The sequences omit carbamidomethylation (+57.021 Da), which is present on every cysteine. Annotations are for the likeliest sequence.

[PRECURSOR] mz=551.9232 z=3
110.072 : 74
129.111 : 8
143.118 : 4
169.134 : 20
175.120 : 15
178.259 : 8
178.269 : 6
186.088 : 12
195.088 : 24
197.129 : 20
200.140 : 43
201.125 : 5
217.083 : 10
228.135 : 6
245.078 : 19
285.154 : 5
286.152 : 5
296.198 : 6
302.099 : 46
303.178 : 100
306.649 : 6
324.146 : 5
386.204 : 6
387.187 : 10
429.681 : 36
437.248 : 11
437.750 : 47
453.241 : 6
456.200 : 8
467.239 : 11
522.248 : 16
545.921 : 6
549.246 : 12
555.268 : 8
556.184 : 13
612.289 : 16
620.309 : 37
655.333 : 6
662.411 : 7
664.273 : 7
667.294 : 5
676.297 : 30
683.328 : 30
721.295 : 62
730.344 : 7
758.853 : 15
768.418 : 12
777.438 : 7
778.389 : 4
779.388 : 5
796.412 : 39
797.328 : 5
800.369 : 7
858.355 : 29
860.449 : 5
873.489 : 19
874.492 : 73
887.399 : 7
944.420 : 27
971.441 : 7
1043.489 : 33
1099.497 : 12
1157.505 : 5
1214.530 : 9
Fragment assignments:
* 110.072 = Imm-H
* 175.120 = y1
* 195.088 = b2
* 228.135 = internal VGA
* 286.152 = y2-NH3
* 303.178 = y2
* 306.649 = b6++
* 324.146 = b3-H2O
* 429.681 = y7++
* 456.200 = b4
* 467.239 = b9++
* 545.921 = parent-H2O+++
* 549.246 = y4
* 555.268 = b5
* 612.289 = b6
* 655.333 = a7
* 664.273 = y5
* 667.294 = b13-H2O++
* 676.297 = b13++
* 683.328 = b7
* 721.295 = y6
* 730.344 = y13++
* 758.853 = y14++
* 768.418 = a8
* 779.388 = b8-NH3
* 796.412 = b8
* 858.355 = y7
* 971.441 = y8
* 1099.497 = y10
Top candidate: HGFNVGALHGDMDQR
Reliability: 99%
Alternatives: none in contention
Calculated mass: 1652.7478 Da
Intensity explained: 51%
Backbone bonds with an ion: 12 of 14
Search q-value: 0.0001
Source protein: DEAD-box ATP-dependent RNA helicase RhpA (rhlE1, Q2K7Z1)
Protein's organism: Rhizobium etli
Residues the ladder does not order: F3-N4, M12-D13
Probable co-eluting peptide: DEGIPVVGSSTGGEHGR (3+, m/z 551.93): b2 245.078, b3 302.099, y8 800.369, y9 887.399, y10 944.420, y11 1043.489

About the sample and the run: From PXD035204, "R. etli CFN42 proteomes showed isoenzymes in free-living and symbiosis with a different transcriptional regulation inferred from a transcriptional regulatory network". The sample was taken from Rhizobium etli CFN 42. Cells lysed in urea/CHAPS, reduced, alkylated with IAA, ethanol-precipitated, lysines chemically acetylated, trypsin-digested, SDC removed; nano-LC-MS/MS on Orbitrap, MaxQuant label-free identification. The sample: strain: CFN42; material: free-living cells; setting: free-living culture; time: 6 h growth; medium: minimal medium with ammonium chloride and succinate. The sample was digested using trypsin. Spectra were recorded on LTQ using HCD fragmentation.